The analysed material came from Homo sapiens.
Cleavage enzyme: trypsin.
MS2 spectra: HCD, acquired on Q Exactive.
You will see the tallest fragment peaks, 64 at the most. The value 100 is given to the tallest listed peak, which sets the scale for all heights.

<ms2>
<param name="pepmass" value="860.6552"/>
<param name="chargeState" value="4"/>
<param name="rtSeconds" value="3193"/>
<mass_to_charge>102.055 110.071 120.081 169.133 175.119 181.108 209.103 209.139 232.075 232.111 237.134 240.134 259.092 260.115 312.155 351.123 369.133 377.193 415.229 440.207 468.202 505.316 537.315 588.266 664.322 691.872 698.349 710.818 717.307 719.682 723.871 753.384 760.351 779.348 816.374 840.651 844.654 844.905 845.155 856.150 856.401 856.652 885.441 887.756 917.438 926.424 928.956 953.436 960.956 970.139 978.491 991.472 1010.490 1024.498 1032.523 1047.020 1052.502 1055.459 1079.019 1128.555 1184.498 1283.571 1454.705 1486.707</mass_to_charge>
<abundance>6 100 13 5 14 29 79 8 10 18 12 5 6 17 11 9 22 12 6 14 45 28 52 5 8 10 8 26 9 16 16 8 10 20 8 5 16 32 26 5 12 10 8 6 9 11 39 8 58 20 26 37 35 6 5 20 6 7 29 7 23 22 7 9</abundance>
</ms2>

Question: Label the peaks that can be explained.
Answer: 102.055 E immonium; 110.071 H immonium; 120.081 F immonium; 175.119 y1; 181.108 a2; 209.103 b2; 209.139 VH-CO internal; 232.075 AC(+57.02) internal; 237.134 VH internal; 259.092 EE internal; 312.155 PVD internal; 351.123 b3-H2O; 369.133 b3; 440.207 a4; 468.202 b4; 505.316 y9-CH4SO++; 537.315 y9++; 588.266 PVDFE internal; 664.322 b6; 691.872 y12-CH4SO++; 710.818 b12++; 717.307 PVDFEE internal; 719.682 y19+++; 723.871 y12++; 760.351 b13++; 779.348 b7; 844.654 p-CH4SO++++; 844.905 p-CH4SO++++ 13C; 845.155 p-CH4SO++++ 13C2; 856.150 p-H2O++++; 856.401 p-NH3++++; 856.652 p-NH3++++ 13C; 885.441 y16-CH4SO++; 887.756 y23+++; 917.438 y16++; 926.424 b8; 928.956 y17-CH4SO++; 960.956 y17++; 978.491 y18-CH4SO++; 991.472 y26+++; 1010.490 y18++; 1024.498 y27+++; 1047.020 y19-CH4SO++; 1055.459 b9; 1079.019 y19++; 1128.555 y20++; 1184.498 b10; 1283.571 b11; 1454.705 y26-CH4SO++; 1486.707 y26++

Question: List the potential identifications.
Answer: HAC(+57.02)VPVDFEEVHVSSNADEEDIRNAIM(+15.99)AIR
Reliability: 99%

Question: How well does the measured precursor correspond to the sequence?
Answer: The theoretical m/z is 860.6556, which gives an error of -0.5 ppm.

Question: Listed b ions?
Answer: b2, b3, b4, b6, b7, b8, b9, b10, b11, b12 and b13.